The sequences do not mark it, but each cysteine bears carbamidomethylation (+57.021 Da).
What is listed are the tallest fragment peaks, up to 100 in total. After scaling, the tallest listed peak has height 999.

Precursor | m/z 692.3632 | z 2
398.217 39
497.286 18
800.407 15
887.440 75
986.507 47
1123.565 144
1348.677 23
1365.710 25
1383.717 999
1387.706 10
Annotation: b(3) = 398.217; b(4) = 497.286; y(7) = 800.407; y(8) = 887.440; y(9) = 986.507; y(10) = 1123.565; p = 1383.717
Candidates, best first:
  FIHVSHLNASMK 90%
Modified residues: none; Molecular formula: C62H98N18O16S; Calculated monoisotopic mass: 1382.7129 Da; Explained intensity: 96%; Backbone bonds with an ion: 4 of 11; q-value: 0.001; Protein's organism: Mus musculus; Precursor neutral mass: 1382.712 Da

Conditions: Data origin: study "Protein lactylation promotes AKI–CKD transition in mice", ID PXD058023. Species sampled: Mus musculus. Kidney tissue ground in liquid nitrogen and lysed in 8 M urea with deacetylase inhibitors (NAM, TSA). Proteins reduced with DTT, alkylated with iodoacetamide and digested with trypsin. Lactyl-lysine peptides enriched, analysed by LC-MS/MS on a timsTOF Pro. Recorded for this sample: material: kidney. The sample was digested using trypsin. Acquisition instrument: timsTOF Pro. Peaks come from MaxQuant's processed lists, in which most multiply charged fragments are given as 1+.